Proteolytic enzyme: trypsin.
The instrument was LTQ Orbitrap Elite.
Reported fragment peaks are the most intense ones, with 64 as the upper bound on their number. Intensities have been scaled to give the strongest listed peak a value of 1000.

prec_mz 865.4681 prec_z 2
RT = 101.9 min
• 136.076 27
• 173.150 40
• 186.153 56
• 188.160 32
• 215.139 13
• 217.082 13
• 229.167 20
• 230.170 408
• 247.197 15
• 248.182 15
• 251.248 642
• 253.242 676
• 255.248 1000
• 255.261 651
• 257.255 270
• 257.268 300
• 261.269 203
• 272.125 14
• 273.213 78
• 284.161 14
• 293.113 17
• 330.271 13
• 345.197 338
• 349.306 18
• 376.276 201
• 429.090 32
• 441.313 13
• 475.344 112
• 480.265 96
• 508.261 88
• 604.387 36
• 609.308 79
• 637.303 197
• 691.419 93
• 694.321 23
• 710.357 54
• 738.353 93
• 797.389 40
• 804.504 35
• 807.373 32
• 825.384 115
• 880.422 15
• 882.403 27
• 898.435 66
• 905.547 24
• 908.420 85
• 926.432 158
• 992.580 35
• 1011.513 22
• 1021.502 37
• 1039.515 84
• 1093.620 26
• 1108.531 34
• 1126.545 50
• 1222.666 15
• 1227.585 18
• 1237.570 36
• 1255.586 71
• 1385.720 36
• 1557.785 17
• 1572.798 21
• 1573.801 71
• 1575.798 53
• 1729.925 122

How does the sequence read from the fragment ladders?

Taking the precursor at m/z 865.4681 with its charge of 2+, we get a neutral mass of 1728.922 Da.

With water plus a proton (19.018) as the starting point, the y ladder from the C-terminus reads:
y1 376.276: +357.258 = K(+229.16)
y2 475.344: +99.068 = V
y3 604.387: +129.043 = E
y4 691.419: +87.032 = S
y5 804.504: +113.085 = L/I
y6 905.547: +101.043 = T
y7 992.580: +87.033 = S
y9 1222.666: +230.086 = possibly E + T
From the last y ion to the intact peptide (MH+): 507.26 = possibly D + Y, or F + M, after taking off the terminal +229.16

b ladder (N-terminus first), start = proton (1.007):
b1 345.197: +344.190 = D with the terminal +229.16
b2 508.261: +163.064 = Y
b3 637.303: +129.042 = E
b4 738.353: +101.050 = T
b5 825.384: +87.031 = S
b6 926.432: +101.048 = T
b7 1039.515: +113.083 = L/I
b8 1126.545: +87.030 = S
b9 1255.586: +129.041 = E
Gap between the last b ion and the whole peptide (MH+, less water): 456.33 = possibly K(+229.16) + V

Match: [+229.1629]-DYETSTLSEVK[+229.1629], calculated mass 1728.919 Da. Note that the steps do not separate L from I.

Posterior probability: 0.99
Fragment ions: {"immonium Y": 136.08, "tag ion": 230.17, "b1": 345.20, "y1": 376.28, "y2": 475.34, "a2": 480.27, "b2": 508.26, "y3": 604.39, "a3": 609.31, "b3": 637.30, "y4": 691.42, "a4": 710.36, "b4": 738.35, "a5": 797.39, "y5": 804.50, "b5-H2O": 807.37, "b5": 825.38, "a6": 898.44, "y6": 905.55, "b6-H2O": 908.42, "b6": 926.43, "y7": 992.58, "a7": 1011.51, "b7-H2O": 1021.50, "b7": 1039.52, "b8-H2O": 1108.53, "b8": 1126.55, "y9": 1222.67, "b9-H2O": 1237.57, "b9": 1255.59, "parent": 1729.93}